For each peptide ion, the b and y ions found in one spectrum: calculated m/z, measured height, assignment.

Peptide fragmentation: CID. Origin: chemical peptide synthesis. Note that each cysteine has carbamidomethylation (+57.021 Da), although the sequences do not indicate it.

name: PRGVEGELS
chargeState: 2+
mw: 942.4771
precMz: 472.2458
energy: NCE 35
ions:
- [219.1339, 0.10, "y2"]
- [254.1611, 0.02, "b2"]
- [298.6612, 0.01, "b6^2"]
- [363.1825, 0.15, "b7^2"]
- [410.2510, 0.15, "b4"]
- [419.7245, 1.00, "b8^2"]
- [423.7194, 0.02, "y8^2"]
- [534.2406, 0.01, "y5"]
- [539.2936, 0.11, "b5"]
- [596.3151, 0.02, "b6"]
- [725.3577, 0.46, "b7"]
- [838.4418, 0.10, "b8"]

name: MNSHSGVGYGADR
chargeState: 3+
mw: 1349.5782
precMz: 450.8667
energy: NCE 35
ions:
- [175.1190, 0.02, "y1"]
- [209.6059, 0.03, "y4^2"]
- [246.0907, 0.05, "b2"]
- [290.1459, 0.06, "y2"]
- [291.1375, 0.18, "y5^2"]
- [319.6483, 0.15, "y6^2"]
- [333.1227, 0.04, "b3"]
- [357.1554, 0.09, "b7^2"]
- [361.1830, 0.12, "y3"]
- [369.1825, 0.02, "y7^2"]
- [385.6661, 0.05, "b8^2"]
- [397.6932, 0.01, "y8^2"]
- [418.2045, 1.00, "y4"]
- [441.2092, 0.07, "y9^2"]
- [467.1978, 0.15, "b9^2"]
- [470.1816, 0.03, "b4"]
- [495.7085, 0.04, "b10^2"]
- [509.7387, 0.06, "y10^2"]
- [531.2271, 0.01, "b11^2"]
- [553.2547, 0.25, "y11^2"]
- [557.2137, 0.02, "b5"]
- [581.2678, 0.14, "y5"]
- [588.7405, 0.02, "b12^2"]
- [610.2762, 0.35, "y12^2"]
- [614.2351, 0.02, "b6"]
- [638.2892, 0.27, "y6"]
- [713.3035, 0.18, "b7"]
- [770.3250, 0.13, "b8"]
- [933.3883, 0.02, "b9"]

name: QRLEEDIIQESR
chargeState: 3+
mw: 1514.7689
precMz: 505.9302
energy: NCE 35
ions:
- [175.1190, 0.03, "y1"]
- [199.6292, 0.01, "b3^2"]
- [260.1297, 0.11, "y4^2"]
- [262.1510, 0.13, "y2"]
- [316.6718, 0.32, "y5^2"]
- [328.6718, 0.01, "b5^2"]
- [373.2138, 0.09, "y6^2"]
- [386.1852, 0.11, "b6^2"]
- [391.1936, 0.38, "y3"]
- [398.2510, 0.03, "b3"]
- [430.7273, 0.03, "y7^2"]
- [442.7273, 0.82, "b7^2"]
- [495.2485, 0.09, "y8^2"]
- [499.2693, 0.22, "b8^2"]
- [519.2521, 1.00, "y4"]
- [527.2936, 0.03, "b4"]
- [563.2986, 0.37, "b9^2"]
- [616.3119, 0.02, "y10^2"]
- [627.8199, 0.14, "b10^2"]
- [632.3362, 0.57, "y5"]
- [656.3362, 0.05, "b5"]
- [671.3359, 0.08, "b11^2"]
- [694.3624, 0.02, "y11^2"]
- [745.4203, 0.02, "y6"]
- [771.3632, 0.20, "b6"]
- [884.4472, 0.51, "b7"]
- [997.5313, 0.06, "b8"]